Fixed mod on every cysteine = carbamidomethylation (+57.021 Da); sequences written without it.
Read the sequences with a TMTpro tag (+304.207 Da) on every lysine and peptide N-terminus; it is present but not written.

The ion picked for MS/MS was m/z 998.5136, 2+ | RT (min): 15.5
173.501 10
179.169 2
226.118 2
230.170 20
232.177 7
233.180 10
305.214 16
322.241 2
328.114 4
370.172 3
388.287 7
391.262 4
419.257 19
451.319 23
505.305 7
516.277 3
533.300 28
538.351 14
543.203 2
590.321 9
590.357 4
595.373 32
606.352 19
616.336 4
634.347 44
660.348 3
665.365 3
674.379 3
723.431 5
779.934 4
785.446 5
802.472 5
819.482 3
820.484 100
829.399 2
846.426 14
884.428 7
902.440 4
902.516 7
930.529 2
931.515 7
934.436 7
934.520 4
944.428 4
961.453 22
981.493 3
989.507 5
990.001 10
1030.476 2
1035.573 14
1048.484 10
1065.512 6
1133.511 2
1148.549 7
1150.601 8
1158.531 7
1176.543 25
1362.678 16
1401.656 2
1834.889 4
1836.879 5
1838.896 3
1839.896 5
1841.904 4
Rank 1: NNTPDDSQPQGSK
Est. probability: 99%
Next best: none close
Modifications: only the fixed ones | Elemental formula: C70[13C]14H136N20[15N]4O31 | Calculated mass: 1995.0154 Da | Precursor mass error: -1.4 ppm | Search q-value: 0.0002 | Protein match: GPRIN family member 3 (Gprin3, A0ABK0LZG4) | Species: Rattus norvegicus | Residues the ladder does not order: P4-D5
Assignments:
internal QP 226.118
cleaved tag 305.214
internal PDD 328.114
internal PQGS 370.172
a1 391.262
b1 419.257
y1 451.319
a2 505.305
b2-NH3 516.277
b2 533.300
y2 538.351
internal PDDSQ 543.203
y3 595.373
a3 606.352
b3-H2O 616.336
b3 634.347
y4 723.431
y5-H2O 802.472
y5 820.484
b5-NH3 829.399
b5 846.426
y6-H2O 930.529
y6-NH3 931.515
b6-NH3 944.428
b6 961.453
precursor-H2O++ 989.507
precursor-NH3++ 990.001
b7-H2O 1030.476
y7 1035.573
b7 1048.484
a8 1148.549
y8 1150.601
b8-H2O 1158.531
b8 1176.543
y10 1362.678
b10 1401.656

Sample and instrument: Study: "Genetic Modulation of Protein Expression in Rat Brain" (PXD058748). The specimen is from Rattus norvegicus. Sample details: material: whole brain. The peptides come from proteins digested with trypsin. The mass spectrometer used was Orbitrap Fusion, with HCD as the fragmentation method.